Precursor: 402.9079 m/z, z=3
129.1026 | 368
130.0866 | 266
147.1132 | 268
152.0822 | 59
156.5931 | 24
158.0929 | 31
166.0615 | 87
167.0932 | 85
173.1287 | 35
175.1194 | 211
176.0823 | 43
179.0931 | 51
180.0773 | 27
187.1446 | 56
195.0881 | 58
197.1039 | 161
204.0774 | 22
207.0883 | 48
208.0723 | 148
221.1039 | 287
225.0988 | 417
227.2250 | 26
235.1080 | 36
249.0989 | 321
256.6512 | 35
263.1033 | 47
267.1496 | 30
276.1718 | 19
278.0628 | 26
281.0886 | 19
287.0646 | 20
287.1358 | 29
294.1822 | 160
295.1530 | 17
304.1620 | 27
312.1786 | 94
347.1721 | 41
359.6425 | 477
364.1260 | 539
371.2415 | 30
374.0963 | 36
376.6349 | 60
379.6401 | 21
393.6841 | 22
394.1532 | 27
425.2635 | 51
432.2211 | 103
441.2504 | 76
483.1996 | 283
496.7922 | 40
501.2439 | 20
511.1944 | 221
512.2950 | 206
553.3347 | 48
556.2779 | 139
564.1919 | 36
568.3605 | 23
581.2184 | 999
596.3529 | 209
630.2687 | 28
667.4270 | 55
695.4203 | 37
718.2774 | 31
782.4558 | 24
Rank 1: TLRPAGVSLHR
Reliability: 0.90
Modifications: none
Intensity explained: 16%
Backbone bonds with an ion: 8 of 10
Measured neutral mass: 1205.702 Da
Order not shown by the fragments: P4-G6
Peak annotations: y1+ +R 175.1194, y2+ +H 312.1786, y2++ 156.5931, y3+ +L 425.2635, y4+ +S 512.2950, y4++ 256.6512, y9++ 496.7922, y10++ +L 553.3347, b3+ +TLR 371.2415, b6+ +PAG 596.3529, b7+ +V 695.4203, b8+ +S 782.4558, y1-NH3+ 158.0929, y2-NH3+ 295.1530, a2+ 187.1446, a6+ 568.3605, a7+ 667.4270

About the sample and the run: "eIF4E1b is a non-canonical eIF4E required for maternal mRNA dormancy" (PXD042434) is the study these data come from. The sample derives from Danio rerio. Digestion enzyme: trypsin. Fragmentation was done with HCD.